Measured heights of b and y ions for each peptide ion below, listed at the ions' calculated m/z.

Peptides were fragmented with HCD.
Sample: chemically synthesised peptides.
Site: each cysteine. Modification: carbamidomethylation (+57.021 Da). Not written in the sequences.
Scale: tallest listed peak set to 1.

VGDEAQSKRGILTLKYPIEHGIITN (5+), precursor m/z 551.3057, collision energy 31
985.56/0.010 = b(18)++
880.49/0.070 = b(16)++
840.47/0.040 = b(23)+++
802.78/0.370 = b(22)+++
798.96/0.160 = b(15)++
765.08/0.740 = b(21)+++
761.11/0.130 = y(20)+++
749.92/0.090 = y(13)++
746.07/0.060 = b(20)+++
734.91/0.140 = b(14)++
700.39/0.080 = b(19)+++
678.37/0.060 = b(13)++
657.37/0.020 = b(18)+++
654.36/0.020 = y(6)+
646.71/0.010 = y(17)+++
627.84/0.050 = b(12)++
619.68/0.020 = b(17)+++
587.33/0.110 = b(16)+++
578.80/0.020 = y(10)++
571.30/0.050 = b(11)++
532.97/0.010 = b(15)+++
486.25/0.010 = b(9)++
472.20/0.020 = b(5)+
401.17/0.030 = b(4)+
347.19/0.010 = y(3)+
272.12/0.080 = b(3)+
234.11/0.200 = y(2)+
157.10/0.170 = b(2)+
133.06/1.000 = y(1)+

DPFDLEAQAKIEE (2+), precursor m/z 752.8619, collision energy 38
1145.57/0.020 = y(10)+
1030.54/0.020 = y(9)+
987.44/0.040 = b(9)+
917.46/0.030 = y(8)+
916.40/0.040 = b(8)+
788.35/0.100 = b(7)+
717.31/0.160 = b(6)+
589.32/0.150 = y(5)+
588.27/0.240 = b(5)+
518.28/0.270 = y(4)+
475.18/0.810 = b(4)+
390.19/0.060 = y(3)+
360.16/1.000 = b(3)+
277.10/0.060 = y(2)+
213.09/0.710 = b(2)+
148.06/0.150 = y(1)+

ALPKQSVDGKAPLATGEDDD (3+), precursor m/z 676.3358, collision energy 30
1303.56/0.065 = y(13)+
1192.67/0.194 = b(12)+
1188.54/0.075 = y(12)+
1095.62/0.151 = b(11)+
1024.58/0.086 = b(10)+
1003.42/0.065 = y(10)+
947.48/0.108 = b(19)++
932.38/0.194 = y(9)+
921.94/0.258 = y(18)++
896.48/0.065 = b(9)+
889.97/0.215 = b(18)++
839.46/0.226 = b(8)+
832.45/0.118 = b(17)++
767.93/0.086 = b(16)++
739.42/0.215 = b(15)++
724.44/0.118 = b(7)+
722.25/0.215 = y(7)+
688.90/0.344 = b(14)++
653.38/0.344 = b(13)++
651.21/0.452 = y(6)+
625.37/0.237 = b(6)+
596.84/0.957 = b(12)++
594.77/0.032 = y(12)++
566.26/0.075 = y(11)++
550.16/0.280 = y(5)+
548.31/0.301 = b(11)++
538.33/0.237 = b(5)+
512.79/0.065 = b(10)++
493.14/0.075 = y(4)+
410.28/0.043 = b(4)+
364.10/0.538 = y(3)+
313.19/0.021 = b(6)++
282.18/0.344 = b(3)+
249.07/1.000 = y(2)+
185.13/0.699 = b(2)+
134.04/0.667 = y(1)+

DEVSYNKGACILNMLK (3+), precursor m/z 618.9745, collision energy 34
1147.63/0.020 = y(10)+
1019.54/0.140 = y(9)+
962.52/0.020 = y(8)+
891.48/0.040 = y(7)+
805.92/0.110 = y(14)++
756.39/0.220 = y(13)++
731.45/0.040 = y(6)+
712.87/0.070 = y(12)++
631.34/0.090 = y(11)++
618.36/0.090 = y(5)+
574.32/0.080 = y(10)++
505.28/0.080 = y(4)+
431.18/0.020 = b(4)+
391.24/0.060 = y(3)+
344.15/0.070 = b(3)+
260.20/0.130 = y(2)+
245.08/1.000 = b(2)+
147.11/0.190 = y(1)+

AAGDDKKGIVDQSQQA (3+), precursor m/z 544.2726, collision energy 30
1285.64/0.022 = b(13)+
1198.61/0.033 = b(12)+
1070.55/0.087 = b(11)+
955.52/0.130 = b(10)+
856.45/0.130 = b(9)+
780.39/0.054 = y(15)++
771.38/0.130 = b(15)++
744.87/0.109 = y(14)++
743.37/0.043 = b(8)+
716.36/0.228 = y(13)++
707.35/1.000 = b(14)++
686.35/0.076 = b(7)+
658.84/0.022 = y(12)++
643.32/0.793 = b(13)++
599.81/0.522 = b(12)++
558.25/0.054 = b(6)+
535.78/0.391 = b(11)++
478.26/0.109 = b(10)++
430.16/0.141 = b(5)+
428.73/0.033 = b(9)++
346.17/0.022 = y(3)+
315.13/0.120 = b(4)+
218.11/0.348 = y(2)+
200.10/0.707 = b(3)+
143.08/0.587 = b(2)+

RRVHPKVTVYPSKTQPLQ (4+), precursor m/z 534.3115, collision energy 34
1061.56/0.020 = y(9)+
898.50/0.390 = y(8)+
889.51/0.040 = b(15)++
825.48/0.020 = b(14)++
801.45/0.120 = y(7)+
774.96/0.080 = b(13)++
714.41/0.050 = y(6)+
710.91/0.120 = b(12)++
667.40/0.040 = b(11)++
663.39/0.060 = b(17)+++
625.70/0.060 = b(16)+++
618.87/1.000 = b(10)++
593.34/0.150 = b(15)+++
550.66/0.090 = b(14)+++
549.34/0.090 = b(4)+
537.34/0.880 = b(9)++
531.28/0.030 = y(9)++
516.98/0.040 = b(13)+++
487.80/0.210 = b(8)++
485.27/0.040 = y(4)+
449.75/0.160 = y(8)++
445.27/0.080 = b(11)+++
437.28/0.240 = b(7)++
412.92/0.140 = b(10)+++
412.28/0.020 = b(3)+
387.75/0.220 = b(6)++
358.56/0.090 = b(9)+++
357.21/0.240 = y(3)+
325.54/0.040 = b(8)+++
323.70/0.020 = b(5)++
275.17/0.110 = b(4)++
260.16/0.090 = y(2)+
216.13/0.040 = b(5)+++
147.08/0.760 = y(1)+

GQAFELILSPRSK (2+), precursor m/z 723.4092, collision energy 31
1260.73/0.258 = y(11)+
1189.69/0.258 = y(10)+
1042.63/0.455 = y(9)+
913.58/0.561 = y(8)+
872.49/0.061 = b(8)+
800.50/0.697 = y(7)+
759.40/0.167 = b(7)+
687.41/1.000 = y(6)+
646.32/0.197 = b(6)+
630.87/0.121 = y(11)++
595.35/0.121 = y(10)++
574.33/0.909 = y(5)+
533.24/0.106 = b(5)+
487.30/0.682 = y(4)+
404.19/0.076 = b(4)+
257.12/0.545 = b(3)+
234.14/0.030 = y(2)+
186.09/0.485 = b(2)+
147.11/0.197 = y(1)+

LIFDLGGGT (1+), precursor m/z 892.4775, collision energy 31
773.42/0.020 = b(8)+
716.40/0.030 = b(7)+
666.31/0.080 = y(7)+
659.38/0.040 = b(6)+
602.35/0.070 = b(5)+
519.24/0.090 = y(6)+
489.27/1.000 = b(4)+
404.21/0.210 = y(5)+
374.24/0.100 = b(3)+
291.13/0.130 = y(4)+
234.11/0.010 = y(3)+
227.18/0.930 = b(2)+
177.09/0.040 = y(2)+
120.07/0.020 = y(1)+

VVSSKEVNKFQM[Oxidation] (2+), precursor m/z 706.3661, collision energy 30
1213.59/0.480 = y(10)+
971.55/0.182 = b(9)+
911.43/0.520 = y(7)+
782.39/0.247 = y(6)+
729.41/0.299 = b(7)+
683.32/0.325 = y(5)+
656.83/0.480 = y(11)++
630.35/0.416 = b(6)+
623.84/0.195 = b(11)++
607.30/1.000 = y(10)++
563.78/0.169 = y(9)++
441.18/0.247 = y(3)+
294.11/0.234 = y(2)+
286.18/0.143 = b(3)+
199.14/0.545 = b(2)+
166.05/0.442 = y(1)+